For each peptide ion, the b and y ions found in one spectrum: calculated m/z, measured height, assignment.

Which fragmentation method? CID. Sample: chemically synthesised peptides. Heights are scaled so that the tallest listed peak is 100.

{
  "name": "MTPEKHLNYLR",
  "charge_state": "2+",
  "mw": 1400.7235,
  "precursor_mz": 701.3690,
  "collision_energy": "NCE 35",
  "mz": [585.325, 815.452, 678.393, 635.849, 1169.643, 472.277, 565.309, 943.547, 587.286, 408.230, 837.429, 1227.619, 451.266, 459.191, 1072.590],
  "h": [100, 29, 11, 7, 7, 5, 5, 5, 4, 2, 2, 2, 1, 1, 1],
  "ion": ["y9^2", "y6", "y5", "y10^2", "y9", "y7^2", "y4", "y7", "b5", "y6^2", "b7", "b10", "y3", "b4", "y8"]
}

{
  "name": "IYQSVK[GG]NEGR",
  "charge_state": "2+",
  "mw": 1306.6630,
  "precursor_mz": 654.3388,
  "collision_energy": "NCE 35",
  "mz": [717.364, 903.464, 597.797, 475.226, 516.265, 1031.523, 816.432, 405.213, 833.452, 277.155, 591.314, 232.140, 361.183, 1076.537, 474.251, 492.245, 947.495, 417.229, 1133.559, 359.186, 408.720, 452.236],
  "h": [100, 92, 88, 58, 39, 32, 28, 21, 21, 18, 18, 15, 13, 11, 8, 7, 6, 3, 3, 2, 1, 1],
  "ion": ["y5", "y7", "y9^2", "y4", "y8^2", "y8", "y6", "b3", "b6", "b2", "b5", "y2", "y3", "b8", "b7^2", "b4", "b7", "b6^2", "b9", "y5^2", "y6^2", "y7^2"]
}

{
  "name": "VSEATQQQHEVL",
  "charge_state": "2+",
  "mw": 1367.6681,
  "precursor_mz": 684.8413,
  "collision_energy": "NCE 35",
  "mz": [619.294, 569.760, 982.495, 497.272, 616.294, 753.389, 881.448, 1053.532, 1138.512, 387.187, 591.791, 625.330, 744.352, 872.411, 488.235, 635.307, 1009.470, 1182.575, 1237.581],
  "h": [100, 33, 6, 4, 4, 4, 4, 4, 4, 3, 3, 3, 3, 2, 1, 1, 1, 1, 1],
  "ion": ["b11^2", "b10^2", "y8", "y4", "b6", "y6", "y7", "y9", "b10", "b4", "y10^2", "y5", "b7", "b8", "b5", "y11^2", "b9", "y10", "b11"]
}

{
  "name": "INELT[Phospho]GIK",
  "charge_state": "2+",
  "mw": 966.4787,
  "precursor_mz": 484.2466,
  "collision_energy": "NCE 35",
  "mz": [740.359, 854.402, 228.134, 611.316, 427.705, 357.177, 317.218, 498.232, 821.380, 470.261, 147.113, 370.683, 651.275, 260.197, 306.162, 249.620, 708.296],
  "h": [100, 84, 81, 51, 48, 44, 32, 22, 21, 16, 11, 11, 5, 3, 3, 2, 1],
  "ion": ["y6", "y7", "b2", "y5", "y7^2", "b3", "y3", "y4", "b7", "b4", "y1", "y6^2", "b5", "y2", "y5^2", "y4^2", "b6"]
}

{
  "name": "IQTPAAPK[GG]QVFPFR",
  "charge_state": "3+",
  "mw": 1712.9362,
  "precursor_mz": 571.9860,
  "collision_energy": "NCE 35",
  "mz": [736.904, 686.380, 242.150, 343.198, 419.240, 566.309, 665.377, 793.436, 602.335, 582.325, 637.854, 566.817, 518.290, 800.933, 397.221, 511.287, 525.291, 1132.626, 461.261, 648.359, 679.377],
  "h": [100, 75, 23, 17, 17, 17, 12, 11, 10, 5, 5, 4, 3, 3, 2, 2, 2, 2, 1, 1, 1],
  "ion": ["y12^2", "y11^2", "b2", "b3", "y3", "y4", "y5", "y6", "y9^2", "b6", "y10^2", "y8^2", "y7^2", "y13^2", "y6^2", "b5", "b9^2", "y8", "b8^2", "b11^2", "b7"]
}

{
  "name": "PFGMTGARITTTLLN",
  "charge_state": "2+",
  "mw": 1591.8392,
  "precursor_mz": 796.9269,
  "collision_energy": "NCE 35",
  "mz": [674.866, 730.900, 931.482, 1347.709, 1032.530, 617.816, 1348.725, 1234.625, 818.398, 1133.577, 567.292, 1160.663, 1059.616, 662.297, 516.768, 775.456, 561.324, 246.145, 302.150, 530.311, 534.238, 748.401, 359.229, 433.190, 460.277, 591.260, 245.128, 466.282, 580.835, 646.356, 1002.594, 1460.793, 1291.704],
  "h": [100, 76, 35, 26, 25, 21, 21, 19, 18, 18, 12, 11, 10, 8, 7, 7, 6, 5, 5, 5, 5, 5, 4, 4, 4, 4, 2, 2, 2, 2, 2, 2, 1],
  "ion": ["y13^2", "b14^2", "b9", "b13", "b10", "b12^2", "y13", "b12", "b8", "b11", "b11^2", "y11", "y10", "b7", "b10^2", "y7", "y5", "y2", "b3", "y10^2", "b5", "y14^2", "y3", "b4", "y4", "b6", "b2", "y8^2", "y11^2", "y12^2", "y9", "b14", "y12"]
}

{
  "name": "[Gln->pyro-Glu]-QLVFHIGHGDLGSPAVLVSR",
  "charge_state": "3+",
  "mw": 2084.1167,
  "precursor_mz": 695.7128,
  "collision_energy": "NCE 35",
  "mz": [741.462, 672.838, 544.270, 885.515, 371.235, 600.812, 573.372, 474.303, 629.322, 756.883, 828.494, 608.319, 644.409, 721.403, 807.939, 806.418, 739.410, 881.473, 998.599, 654.357, 1087.532, 361.219, 1344.670, 862.960, 915.484, 458.245, 682.868, 324.192, 486.756, 778.425, 912.494, 1170.648, 262.151, 414.751, 1257.637, 471.260, 956.010, 1113.626, 1200.616, 499.803, 931.008, 972.505],
  "h": [100, 65, 52, 44, 34, 26, 22, 21, 21, 20, 17, 16, 16, 15, 14, 13, 12, 12, 10, 9, 9, 8, 8, 7, 7, 6, 6, 5, 5, 4, 4, 4, 3, 3, 3, 2, 2, 2, 2, 1, 1, 1],
  "ion": ["y7", "b13^2", "b10^2", "y9", "y7^2", "b11^2", "y5", "y4", "b12^2", "b15^2", "y8", "b5", "y6", "b6", "y16^2", "b16^2", "y15^2", "y17^2", "y10", "y13^2", "b10", "y3", "b13", "b17^2", "b8", "b8^2", "y14^2", "b3", "b9^2", "b7", "b18^2", "y12", "y2", "y8^2", "b12", "b4", "b19^2", "y11", "b11", "y10^2", "y18^2", "b9"]
}

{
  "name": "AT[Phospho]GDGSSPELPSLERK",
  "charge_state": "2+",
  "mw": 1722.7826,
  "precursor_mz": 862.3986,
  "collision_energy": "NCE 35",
  "mz": [736.373, 650.349, 729.425, 842.509, 1068.605, 707.862, 826.880, 1155.637, 995.372, 303.214, 789.346, 1299.690, 632.373, 432.257, 545.341, 569.160, 425.107, 534.806, 621.838, 656.192, 753.245, 971.552, 882.288, 1421.583, 486.280, 578.322, 1179.457, 1242.669, 1292.541, 1577.684],
  "h": [100, 97, 74, 30, 30, 12, 11, 11, 9, 8, 8, 7, 6, 4, 4, 4, 3, 3, 3, 3, 3, 3, 2, 2, 1, 1, 1, 1, 1, 1],
  "ion": ["y14^2", "y12^2", "y6", "y7", "y9", "y13^2", "y15^2", "y10", "b10", "y2", "b15^2", "y12", "y5", "y3", "y4", "b6", "b4", "y9^2", "y11^2", "b7", "b8", "y8", "b9", "b14", "y8^2", "y10^2", "b12", "y11", "b13", "b15"]
}

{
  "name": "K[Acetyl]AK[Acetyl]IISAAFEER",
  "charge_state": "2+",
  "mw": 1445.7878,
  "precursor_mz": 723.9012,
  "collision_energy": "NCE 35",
  "mz": [922.463, 809.379, 412.255, 1035.547, 525.340, 638.424, 1205.652, 651.310, 580.273, 433.204, 603.330, 867.530, 304.162, 796.493, 242.150, 1014.598, 1143.641, 1276.690, 1272.683, 636.845, 434.269],
  "h": [100, 88, 64, 61, 39, 37, 32, 27, 21, 11, 9, 9, 8, 7, 6, 6, 4, 4, 3, 2, 1],
  "ion": ["y8", "y7", "b3", "y9", "b4", "b5", "y10", "y5", "y4", "y3", "y10^2", "b8", "y2", "b7", "b2", "b9", "b10", "y11", "b11", "b11^2", "b8^2"]
}

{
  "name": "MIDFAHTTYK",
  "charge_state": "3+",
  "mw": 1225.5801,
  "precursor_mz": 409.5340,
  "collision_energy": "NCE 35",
  "mz": [491.735, 548.277, 245.132, 434.222, 360.159, 512.271, 649.330, 720.367],
  "h": [100, 44, 8, 6, 2, 2, 1, 1],
  "ion": ["y8^2", "y9^2", "b2", "y7^2", "b3", "y4", "y5", "y6"]
}

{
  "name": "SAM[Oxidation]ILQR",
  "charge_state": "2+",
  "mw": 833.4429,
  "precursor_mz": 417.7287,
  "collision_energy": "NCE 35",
  "mz": [338.694, 529.346, 676.381, 303.178, 175.119, 306.112, 532.280, 374.213, 159.076, 660.339],
  "h": [100, 53, 39, 31, 29, 25, 19, 11, 10, 9],
  "ion": ["y5^2", "y4", "y5", "y2", "y1", "b3", "b5", "y6^2", "b2", "b6"]
}

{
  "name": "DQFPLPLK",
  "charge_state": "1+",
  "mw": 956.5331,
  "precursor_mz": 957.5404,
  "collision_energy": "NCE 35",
  "mz": [567.386, 357.250, 842.513, 714.455, 811.435, 391.161, 601.298, 488.214, 698.351, 470.334],
  "h": [100, 76, 53, 28, 19, 9, 9, 8, 8, 6],
  "ion": ["y5", "y3", "y7", "y6", "b7", "b3", "b5", "b4", "b6", "y4"]
}

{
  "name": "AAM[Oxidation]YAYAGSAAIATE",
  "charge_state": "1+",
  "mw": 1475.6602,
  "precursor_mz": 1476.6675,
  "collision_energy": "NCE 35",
  "mz": [1157.530, 1228.567, 1044.446, 1329.614, 973.408, 758.318, 902.371, 815.339, 687.281, 953.457, 790.394, 719.357, 1334.593, 524.217, 1024.495],
  "h": [100, 55, 53, 38, 19, 10, 8, 6, 5, 4, 3, 2, 2, 1, 1],
  "ion": ["b12", "b13", "b11", "b14", "b10", "b7", "b9", "b8", "b6", "y10", "y9", "y8", "y13", "b5", "y11"]
}

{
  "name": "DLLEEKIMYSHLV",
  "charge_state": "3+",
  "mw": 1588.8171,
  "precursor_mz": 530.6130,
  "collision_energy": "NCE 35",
  "mz": [681.360, 624.818, 618.325, 229.118, 455.261, 486.757, 736.876, 841.467, 375.186, 560.297, 749.365, 342.202, 471.245, 728.383, 421.237, 495.776, 737.902, 309.666, 568.289, 680.334, 431.728, 600.288],
  "h": [100, 41, 13, 12, 9, 8, 7, 7, 6, 6, 6, 5, 4, 4, 3, 3, 3, 2, 2, 2, 1, 1],
  "ion": ["y11^2", "y10^2", "y5", "b2", "y4", "b8^2", "b12^2", "b7", "y6^2", "y9^2", "y6", "b3", "b4", "b6", "b7^2", "y8^2", "y12^2", "y5^2", "b9^2", "b11^2", "y7^2", "b5"]
}